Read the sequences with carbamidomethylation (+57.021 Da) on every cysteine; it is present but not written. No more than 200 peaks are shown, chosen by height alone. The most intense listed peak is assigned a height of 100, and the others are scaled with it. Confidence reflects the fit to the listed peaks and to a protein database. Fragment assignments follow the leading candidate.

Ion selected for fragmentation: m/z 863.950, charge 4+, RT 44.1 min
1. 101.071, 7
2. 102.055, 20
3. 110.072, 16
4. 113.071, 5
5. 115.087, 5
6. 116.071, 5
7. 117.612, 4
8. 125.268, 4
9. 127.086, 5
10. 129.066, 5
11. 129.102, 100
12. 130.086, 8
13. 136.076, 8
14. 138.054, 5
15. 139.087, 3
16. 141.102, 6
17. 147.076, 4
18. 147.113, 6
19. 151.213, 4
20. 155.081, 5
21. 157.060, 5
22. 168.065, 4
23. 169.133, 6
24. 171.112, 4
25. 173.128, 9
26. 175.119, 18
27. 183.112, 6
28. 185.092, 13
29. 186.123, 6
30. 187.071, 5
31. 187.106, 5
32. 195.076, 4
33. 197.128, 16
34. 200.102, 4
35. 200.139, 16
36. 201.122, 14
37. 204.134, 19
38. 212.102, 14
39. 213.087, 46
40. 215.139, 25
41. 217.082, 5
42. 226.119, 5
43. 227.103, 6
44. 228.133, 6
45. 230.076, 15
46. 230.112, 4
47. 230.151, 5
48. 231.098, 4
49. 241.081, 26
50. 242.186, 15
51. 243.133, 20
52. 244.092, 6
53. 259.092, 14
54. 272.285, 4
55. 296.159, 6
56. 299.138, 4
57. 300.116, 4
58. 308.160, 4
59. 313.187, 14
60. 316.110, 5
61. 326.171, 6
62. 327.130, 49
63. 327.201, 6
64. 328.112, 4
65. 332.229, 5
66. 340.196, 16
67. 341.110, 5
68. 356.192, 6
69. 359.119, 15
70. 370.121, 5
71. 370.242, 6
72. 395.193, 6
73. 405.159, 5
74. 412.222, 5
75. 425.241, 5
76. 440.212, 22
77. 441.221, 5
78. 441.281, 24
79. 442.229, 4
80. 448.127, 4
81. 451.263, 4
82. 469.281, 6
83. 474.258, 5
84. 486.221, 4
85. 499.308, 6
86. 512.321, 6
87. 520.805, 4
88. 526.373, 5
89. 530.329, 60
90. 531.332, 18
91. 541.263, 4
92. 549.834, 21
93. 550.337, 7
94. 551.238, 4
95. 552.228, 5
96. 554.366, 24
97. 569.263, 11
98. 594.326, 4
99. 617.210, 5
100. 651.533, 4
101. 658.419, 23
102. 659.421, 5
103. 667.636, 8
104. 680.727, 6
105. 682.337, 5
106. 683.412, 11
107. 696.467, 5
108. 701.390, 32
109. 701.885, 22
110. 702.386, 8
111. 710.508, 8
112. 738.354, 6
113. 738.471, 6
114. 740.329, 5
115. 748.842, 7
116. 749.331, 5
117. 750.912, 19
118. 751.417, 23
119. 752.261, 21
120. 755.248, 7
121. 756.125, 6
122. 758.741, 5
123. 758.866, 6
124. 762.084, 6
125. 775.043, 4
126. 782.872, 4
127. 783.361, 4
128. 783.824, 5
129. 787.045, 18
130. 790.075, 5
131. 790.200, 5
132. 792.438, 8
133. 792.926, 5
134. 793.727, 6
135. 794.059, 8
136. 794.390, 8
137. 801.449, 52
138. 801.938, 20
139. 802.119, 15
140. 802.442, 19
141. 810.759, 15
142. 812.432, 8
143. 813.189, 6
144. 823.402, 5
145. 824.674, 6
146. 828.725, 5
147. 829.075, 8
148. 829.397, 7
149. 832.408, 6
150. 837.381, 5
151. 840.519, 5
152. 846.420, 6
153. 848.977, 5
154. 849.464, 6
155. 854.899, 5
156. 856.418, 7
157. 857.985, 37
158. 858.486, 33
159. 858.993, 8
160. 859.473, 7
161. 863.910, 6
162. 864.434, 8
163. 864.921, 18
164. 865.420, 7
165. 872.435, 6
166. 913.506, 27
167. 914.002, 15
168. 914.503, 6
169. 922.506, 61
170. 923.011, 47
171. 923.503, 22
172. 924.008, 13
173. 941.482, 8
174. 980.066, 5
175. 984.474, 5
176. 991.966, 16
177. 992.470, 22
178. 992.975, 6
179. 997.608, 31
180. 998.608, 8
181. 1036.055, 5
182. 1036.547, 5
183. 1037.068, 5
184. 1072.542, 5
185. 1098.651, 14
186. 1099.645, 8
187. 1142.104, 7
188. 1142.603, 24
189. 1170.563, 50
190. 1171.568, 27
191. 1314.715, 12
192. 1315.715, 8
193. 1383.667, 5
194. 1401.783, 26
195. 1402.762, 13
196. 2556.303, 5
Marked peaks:
y1-H2O 129.102
y17++ 922.506
y5 530.329
y15++ 801.449
b11 1170.563
internal-PDN 327.130
y17++ 13C 923.011
internal-DP 213.087
y16++ 857.985
y16++ 13C 858.486
y13++ 701.390
y9 997.608
b11 13C 1171.568
y17-H2O++ 913.506
y13 1401.783
internal-EE-H2O 241.081
internal-LT 215.139
b5 554.366
b4 441.281
y14++ 13C 751.417
y6 658.419
y13++ 13C 701.885
internal-PDNI 440.212
y10++ 549.834
internal-IE 243.133
imm(E) 102.055
y2 204.134
y14++ 750.912
y5 13C 531.332
internal-PNK 340.196
internal-LT-H2O 197.128
internal-NI-CO 200.139
b2 242.186
internal-DN 230.076
internal-EGGD 359.119
y17-H2O++ 13C 914.002
internal-TV 201.122
y10 1098.651
internal-EE 259.092
internal-PN 212.102
internal-QAI 313.187
internal-DP-CO 185.092
y12 1314.715
b6 683.412
internal-TV-CO 173.128
y9 13C 998.608
y13++ 13C2 702.386
y12 13C 1315.715
b8 941.482
y1-NH3 130.086
y15-H2O++ 792.438
y16++ 13C2 858.993
y21++ 1142.104
b14++ 748.842
imm(Q) 101.071
y10++ 13C 550.337
internal-EGG 244.092
y17-H2O++ 13C2 914.503
y1 147.113
internal-KPT 327.201
internal-NI 228.133
y5-H2O 512.321
y9++ 499.308
internal-TV-H2O 183.112
y2-H2O 186.123
b3 370.242
y16-NH3++ 849.464
b14-NH3++ 740.329
internal-EG 187.071
internal-EEG 316.110
y19++ 1036.055
internal-TD 217.082
internal-PDNIEL 682.337
y2-NH3 187.106
y15-NH3++ 792.926
y3 332.229
y16-H2O++ 848.977
internal-TK 230.151
y6 13C 659.421
a5 526.373
internal-STDT 405.159
internal-QA 200.102
internal-EE-CO 231.098
internal-QAIE 442.229
internal-DPD 328.112
Candidate sequences: {"LKQAIEEEGGDPDNIELTVSTDTPNKKPTKGK": "99%"}
PTMs: none | Elemental formula: C147H246N40O55 | Theoretical neutral mass: 3451.7682 Da | Cleavages seen: 22 of 31 | From protein: SAFB-like transcription modulator (SLTM, Q9NWH9) | Protein's organism: Homo sapiens

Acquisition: The biological source of the sample is Homo sapiens. Conditions of this sample: material: peripheral blood mononuclear cells; treatment: inflammatory stimulation plus dexamethasone; extract: nuclear proteins; method: Q Exactive LC-MS/MS. Protease: trypsin. Peptide fragmentation: HCD.